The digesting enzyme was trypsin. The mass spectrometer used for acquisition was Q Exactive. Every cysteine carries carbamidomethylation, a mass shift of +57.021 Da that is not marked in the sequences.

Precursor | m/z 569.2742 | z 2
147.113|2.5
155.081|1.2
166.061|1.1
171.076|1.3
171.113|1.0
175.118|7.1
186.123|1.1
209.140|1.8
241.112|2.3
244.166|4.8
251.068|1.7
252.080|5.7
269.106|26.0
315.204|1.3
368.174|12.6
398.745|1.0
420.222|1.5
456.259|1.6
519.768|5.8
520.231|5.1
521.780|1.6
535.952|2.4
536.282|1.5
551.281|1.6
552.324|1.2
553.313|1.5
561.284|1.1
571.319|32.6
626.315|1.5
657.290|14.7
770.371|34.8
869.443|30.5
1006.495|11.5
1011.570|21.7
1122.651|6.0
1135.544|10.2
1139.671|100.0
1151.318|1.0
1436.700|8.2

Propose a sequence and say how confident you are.
MHVLHCQGR
Match probability: 99%

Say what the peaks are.
175.118 → y1 +R
520.231 → y4 +CQG
657.290 → y5 +H
770.371 → y6 +L
869.443 → y7 +V
1006.495 → y8 +H
269.106 → b2 +MH
368.174 → b3 +V
241.112 → a2